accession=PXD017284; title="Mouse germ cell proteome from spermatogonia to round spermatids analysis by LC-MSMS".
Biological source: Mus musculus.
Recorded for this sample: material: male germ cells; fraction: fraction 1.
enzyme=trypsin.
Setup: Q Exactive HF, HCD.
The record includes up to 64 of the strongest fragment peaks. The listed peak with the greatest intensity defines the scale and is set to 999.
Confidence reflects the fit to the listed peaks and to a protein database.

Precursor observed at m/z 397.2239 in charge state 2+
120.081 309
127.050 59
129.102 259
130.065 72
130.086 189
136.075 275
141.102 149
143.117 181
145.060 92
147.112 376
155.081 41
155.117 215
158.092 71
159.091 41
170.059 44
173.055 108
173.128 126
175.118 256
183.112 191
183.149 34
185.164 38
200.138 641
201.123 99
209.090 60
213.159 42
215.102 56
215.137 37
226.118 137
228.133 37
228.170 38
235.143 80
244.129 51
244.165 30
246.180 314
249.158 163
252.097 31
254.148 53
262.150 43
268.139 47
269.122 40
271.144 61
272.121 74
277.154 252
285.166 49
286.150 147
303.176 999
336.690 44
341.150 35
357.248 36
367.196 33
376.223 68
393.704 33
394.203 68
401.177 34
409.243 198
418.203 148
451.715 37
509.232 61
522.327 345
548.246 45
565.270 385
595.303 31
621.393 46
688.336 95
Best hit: DGVLYVK
Estimated confidence: 99%
PTMs: none
Precursor error: -6.2 ppm
Bond coverage: 5 of 6
Source protein: Anaphase-promoting complex subunit 1 (Anapc1, P53995)
Measured neutral mass: 792.433 Da
Order not fixed by the main ion series: D1-G2
Marked peaks:
129.102: y1-H2O
130.086: y1-NH3
136.075: imm Y
145.060: a2
147.112: y1
173.055: b2
228.170: y2-H2O
244.129: a3
246.180: y2
272.121: b3
367.196: b4-H2O
376.223: VLY internal
409.243: y3
522.327: y4
621.393: y5